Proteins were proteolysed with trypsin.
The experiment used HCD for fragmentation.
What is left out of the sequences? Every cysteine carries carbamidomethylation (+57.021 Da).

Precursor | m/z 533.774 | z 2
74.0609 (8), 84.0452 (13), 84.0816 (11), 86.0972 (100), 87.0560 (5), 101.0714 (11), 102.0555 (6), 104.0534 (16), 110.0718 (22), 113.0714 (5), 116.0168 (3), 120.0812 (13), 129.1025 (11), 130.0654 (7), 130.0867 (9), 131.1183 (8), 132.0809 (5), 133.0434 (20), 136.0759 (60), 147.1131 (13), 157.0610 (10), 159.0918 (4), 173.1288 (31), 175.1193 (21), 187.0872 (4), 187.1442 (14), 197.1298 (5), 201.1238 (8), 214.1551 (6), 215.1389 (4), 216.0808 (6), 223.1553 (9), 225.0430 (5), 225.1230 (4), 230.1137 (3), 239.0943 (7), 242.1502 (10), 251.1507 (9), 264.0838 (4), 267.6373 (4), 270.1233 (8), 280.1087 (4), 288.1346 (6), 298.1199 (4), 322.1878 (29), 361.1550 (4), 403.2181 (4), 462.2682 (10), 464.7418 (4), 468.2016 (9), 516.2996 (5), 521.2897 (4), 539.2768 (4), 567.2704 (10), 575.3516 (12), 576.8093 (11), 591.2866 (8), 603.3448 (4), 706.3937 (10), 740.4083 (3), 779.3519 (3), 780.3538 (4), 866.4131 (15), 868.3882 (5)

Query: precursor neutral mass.
It comes to 1065.533 Da, via (m/z − 1.00728) × 2.

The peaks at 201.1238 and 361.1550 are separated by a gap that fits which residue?
Gap: 160.0312 | Match: cysteine (C) with carbamidomethylation | Residue mass: 160.0306

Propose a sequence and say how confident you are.
SLCMLSVTR [very strong, 99%]

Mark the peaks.
y1	175.1193
y4	462.2682
y5	575.3516
y6	706.3937
b2	201.1238
b3	361.1550
a2	173.1288
immonium T	74.0609
immonium L/I	86.0972
immonium M	104.0534
immonium C(cam)	133.0434